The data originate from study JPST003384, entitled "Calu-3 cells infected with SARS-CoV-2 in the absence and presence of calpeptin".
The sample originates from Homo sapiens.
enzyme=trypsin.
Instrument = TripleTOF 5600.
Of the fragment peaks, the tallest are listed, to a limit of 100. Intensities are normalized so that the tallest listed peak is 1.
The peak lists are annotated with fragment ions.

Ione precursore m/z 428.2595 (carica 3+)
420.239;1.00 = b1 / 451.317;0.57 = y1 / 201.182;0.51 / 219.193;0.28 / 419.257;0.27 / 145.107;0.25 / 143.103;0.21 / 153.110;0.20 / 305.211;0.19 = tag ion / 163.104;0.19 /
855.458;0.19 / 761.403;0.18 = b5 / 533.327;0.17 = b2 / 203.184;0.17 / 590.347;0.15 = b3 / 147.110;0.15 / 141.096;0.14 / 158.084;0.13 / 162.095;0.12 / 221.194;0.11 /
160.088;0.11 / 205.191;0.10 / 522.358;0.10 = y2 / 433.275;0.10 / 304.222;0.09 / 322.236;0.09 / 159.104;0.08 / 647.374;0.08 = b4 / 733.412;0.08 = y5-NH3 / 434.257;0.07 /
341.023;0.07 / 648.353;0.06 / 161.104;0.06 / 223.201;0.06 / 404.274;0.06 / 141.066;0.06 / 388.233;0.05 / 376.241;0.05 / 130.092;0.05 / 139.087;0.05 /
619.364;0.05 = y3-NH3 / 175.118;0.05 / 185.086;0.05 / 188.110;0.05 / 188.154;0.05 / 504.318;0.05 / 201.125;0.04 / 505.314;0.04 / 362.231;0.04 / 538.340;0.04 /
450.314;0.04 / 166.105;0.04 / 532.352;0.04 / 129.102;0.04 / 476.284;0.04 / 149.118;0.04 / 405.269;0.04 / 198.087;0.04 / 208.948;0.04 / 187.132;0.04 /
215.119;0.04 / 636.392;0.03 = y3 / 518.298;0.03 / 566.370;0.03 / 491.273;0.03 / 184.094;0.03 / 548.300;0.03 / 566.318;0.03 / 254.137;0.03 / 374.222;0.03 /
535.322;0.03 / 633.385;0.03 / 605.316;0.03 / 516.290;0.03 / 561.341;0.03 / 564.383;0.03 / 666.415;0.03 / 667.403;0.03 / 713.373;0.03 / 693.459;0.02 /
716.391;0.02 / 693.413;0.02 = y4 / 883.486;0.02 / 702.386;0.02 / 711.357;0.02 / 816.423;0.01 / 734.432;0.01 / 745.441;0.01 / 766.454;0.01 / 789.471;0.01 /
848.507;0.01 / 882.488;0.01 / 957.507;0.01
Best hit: (itraq8)-DLGGNAK(itraq8) (probable)
Chemical formula: C41[13C]14H95N15[15N]2O17
Monoisotopic mass: 1281.7502 Da
Precursor error: +5.0 ppm
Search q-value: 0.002
Source protein: Isocitrate dehydrogenase [NAD] subunit alpha, mitochondrial (IDH3A, P50213)
Organism: Homo sapiens